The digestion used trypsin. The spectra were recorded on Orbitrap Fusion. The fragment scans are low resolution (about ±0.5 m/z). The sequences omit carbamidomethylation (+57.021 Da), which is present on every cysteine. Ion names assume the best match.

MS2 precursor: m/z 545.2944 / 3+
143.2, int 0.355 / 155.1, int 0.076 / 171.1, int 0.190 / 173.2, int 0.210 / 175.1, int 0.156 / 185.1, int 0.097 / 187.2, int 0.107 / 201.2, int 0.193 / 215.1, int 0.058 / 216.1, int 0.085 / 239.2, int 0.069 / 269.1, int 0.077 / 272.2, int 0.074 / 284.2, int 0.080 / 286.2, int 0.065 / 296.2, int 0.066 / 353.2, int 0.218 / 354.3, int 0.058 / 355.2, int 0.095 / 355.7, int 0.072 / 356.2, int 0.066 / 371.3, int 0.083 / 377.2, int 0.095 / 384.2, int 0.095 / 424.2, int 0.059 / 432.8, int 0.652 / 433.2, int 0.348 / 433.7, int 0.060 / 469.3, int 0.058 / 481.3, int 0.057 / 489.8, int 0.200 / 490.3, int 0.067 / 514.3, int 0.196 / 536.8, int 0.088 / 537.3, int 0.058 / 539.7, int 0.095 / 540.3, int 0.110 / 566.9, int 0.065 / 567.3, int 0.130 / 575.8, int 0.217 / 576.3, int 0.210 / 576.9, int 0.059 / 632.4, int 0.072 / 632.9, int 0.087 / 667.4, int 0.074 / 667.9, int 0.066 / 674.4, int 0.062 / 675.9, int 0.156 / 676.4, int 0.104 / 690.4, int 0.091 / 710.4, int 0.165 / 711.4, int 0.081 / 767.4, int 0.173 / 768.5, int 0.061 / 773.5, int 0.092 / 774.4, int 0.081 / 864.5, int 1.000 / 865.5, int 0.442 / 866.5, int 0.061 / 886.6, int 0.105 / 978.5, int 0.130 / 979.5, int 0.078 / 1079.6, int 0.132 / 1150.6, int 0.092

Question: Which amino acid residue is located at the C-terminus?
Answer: Arginine (R)

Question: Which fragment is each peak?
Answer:
y1 +R	175.1
y3 +SD	377.2
y4 +H	514.3
y6 +PV	710.4
y6^2	355.7
y7 +G	767.4
y8 +P	864.5
y8^2	432.8
y9 +N	978.5
y9^2	489.8
y10 +T	1079.6
y10^2	540.3
y11 +A	1150.6
y11^2	575.8
y12^2 +I	632.4
y13^2 +S	675.9
b2 +GI	171.1
b3 +I	284.2
b4 +S	371.3
y2-18	272.2
y11-18^2	566.9
b4-18	353.2
b6-18	537.3
a2	143.2
y7^2 or y11^3	384.2
b4-18 isotope	354.3
y6 isotope	711.4
y7 isotope	768.5
y8 isotope	865.5
y9 isotope	979.5

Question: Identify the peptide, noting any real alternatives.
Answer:
1) GIISIATNPGPVHSDR	99%